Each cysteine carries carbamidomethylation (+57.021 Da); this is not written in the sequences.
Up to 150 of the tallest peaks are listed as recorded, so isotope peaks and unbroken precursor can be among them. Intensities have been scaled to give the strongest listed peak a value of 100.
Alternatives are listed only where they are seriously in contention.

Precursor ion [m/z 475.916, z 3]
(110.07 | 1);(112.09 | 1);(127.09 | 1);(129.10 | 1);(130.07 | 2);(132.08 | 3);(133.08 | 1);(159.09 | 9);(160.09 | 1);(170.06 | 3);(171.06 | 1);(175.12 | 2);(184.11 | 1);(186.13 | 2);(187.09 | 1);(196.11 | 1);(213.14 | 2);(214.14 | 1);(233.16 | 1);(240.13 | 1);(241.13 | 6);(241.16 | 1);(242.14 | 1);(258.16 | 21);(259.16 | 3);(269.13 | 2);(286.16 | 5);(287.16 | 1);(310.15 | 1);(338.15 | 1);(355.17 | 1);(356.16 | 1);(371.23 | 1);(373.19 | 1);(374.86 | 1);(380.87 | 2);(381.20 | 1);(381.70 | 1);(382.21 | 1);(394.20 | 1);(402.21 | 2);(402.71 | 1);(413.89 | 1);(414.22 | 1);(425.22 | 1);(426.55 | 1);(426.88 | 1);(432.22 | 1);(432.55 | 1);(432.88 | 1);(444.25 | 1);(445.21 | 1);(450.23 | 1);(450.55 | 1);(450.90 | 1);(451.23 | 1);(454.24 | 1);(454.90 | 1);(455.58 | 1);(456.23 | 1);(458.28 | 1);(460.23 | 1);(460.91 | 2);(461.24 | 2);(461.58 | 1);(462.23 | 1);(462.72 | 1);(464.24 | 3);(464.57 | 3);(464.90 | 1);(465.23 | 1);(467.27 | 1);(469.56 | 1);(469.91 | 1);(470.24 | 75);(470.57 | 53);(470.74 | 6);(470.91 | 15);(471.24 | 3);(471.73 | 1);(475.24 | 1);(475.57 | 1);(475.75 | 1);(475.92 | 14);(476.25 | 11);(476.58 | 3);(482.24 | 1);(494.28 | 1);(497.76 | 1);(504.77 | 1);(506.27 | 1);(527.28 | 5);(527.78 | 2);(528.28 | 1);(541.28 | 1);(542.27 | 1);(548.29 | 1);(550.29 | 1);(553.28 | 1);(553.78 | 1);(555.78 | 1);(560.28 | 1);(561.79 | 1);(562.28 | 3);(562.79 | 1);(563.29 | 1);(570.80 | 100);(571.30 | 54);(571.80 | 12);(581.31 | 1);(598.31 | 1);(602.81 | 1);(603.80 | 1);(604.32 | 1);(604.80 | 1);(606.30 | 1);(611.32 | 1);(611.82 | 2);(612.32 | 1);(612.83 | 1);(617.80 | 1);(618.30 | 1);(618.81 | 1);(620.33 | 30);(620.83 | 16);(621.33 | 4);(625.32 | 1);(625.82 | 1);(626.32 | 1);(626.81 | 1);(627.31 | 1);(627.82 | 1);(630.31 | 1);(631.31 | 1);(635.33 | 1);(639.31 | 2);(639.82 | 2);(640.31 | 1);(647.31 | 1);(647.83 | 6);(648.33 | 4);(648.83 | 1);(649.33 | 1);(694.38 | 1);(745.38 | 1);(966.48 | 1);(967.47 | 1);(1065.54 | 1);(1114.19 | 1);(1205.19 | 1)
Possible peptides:
- WVSLHRSQQER - 0.99
Molecular formula: C61H96N22O18
Bonds covered: 9 of 10
Residues the ladder does not order: L4-H5
Peak annotations: 175.12 is y1, 432.22 is y3, 560.28 is y4, 647.31 is y5, 402.21 is y6^2+, 527.28 is y8^2+, 570.80 is y9^2+, 380.87 is y9^3+, 620.33 is y10^2+, 413.89 is y10^3+, 286.16 is b2, 373.19 is b3, 497.76 is b8^2+, 561.79 is b9^2+, 626.32 is b10^2+, 542.27 is y4-H2O, 462.23 is y7-NH3^2+, 562.28 is y9-NH3^2+, 611.32 is y10-H2O^2+, 611.82 is y10-NH3^2+, 355.17 is b3-H2O, 425.22 is b7-NH3^2+, 553.28 is b9-NH3^2+, 617.80 is b10-NH3^2+, 258.16 is a2, 469.91 is precursor-H2O^3+, 470.24 is precursor-NH3^3+, 475.92 is precursor^3+, 381.20 is internal-HRS, 494.28 is internal-SLHR, 110.07 is immonium H, 112.09 is immonium R-NH3, 159.09 is immonium W, 160.09 is immonium W isotope, 259.16 is a2 isotope, 287.16 is b2 isotope, 382.21 is internal-HRS isotope, 402.71 is y6^2+ isotope, 414.22 is y10^3+ isotope, 462.72 is y7-NH3^2+ isotope, 470.57 is precursor-NH3^3+ isotope, 470.91 is precursor-NH3^3+ 2nd isotope, 471.24 is precursor-NH3^3+ 3rd isotope, 476.25 is precursor^3+ isotope, 476.58 is precursor^3+ 2nd isotope, 527.78 is y8^2+ isotope, 528.28 is y8^2+ 2nd isotope, 562.79 is y9-NH3^2+ isotope, 563.29 is y9-NH3^2+ 2nd isotope, 571.30 is y9^2+ isotope, 571.80 is y9^2+ 2nd isotope, 612.32 is y10-NH3^2+ isotope, 612.83 is y10-NH3^2+ 2nd isotope, 618.30 is b10-NH3^2+ isotope, 620.83 is y10^2+ isotope, 621.33 is y10^2+ 2nd isotope

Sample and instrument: Recorded for this sample: run type: standard. MS/MS fragmentation: HCD. These are synthetic peptides, not a digest.